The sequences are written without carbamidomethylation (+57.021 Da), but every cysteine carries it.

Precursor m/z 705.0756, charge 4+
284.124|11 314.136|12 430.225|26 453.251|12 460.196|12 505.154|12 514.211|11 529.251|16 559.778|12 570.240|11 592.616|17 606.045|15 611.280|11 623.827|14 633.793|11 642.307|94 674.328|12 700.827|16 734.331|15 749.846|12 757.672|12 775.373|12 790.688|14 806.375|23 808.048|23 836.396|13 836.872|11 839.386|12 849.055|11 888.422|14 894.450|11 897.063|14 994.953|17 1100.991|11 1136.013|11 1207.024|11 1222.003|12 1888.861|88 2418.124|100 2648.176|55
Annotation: no ion series assigned
Sequences that fit: unassigned
Precursor neutral mass: 2816.273 Da

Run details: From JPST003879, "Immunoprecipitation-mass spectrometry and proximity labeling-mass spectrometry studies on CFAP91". Organism of origin: Mus musculus. Recorded for this sample: method: nanoLC-MS/MS, timsTOF Pro. The proteins underwent trypsin digestion.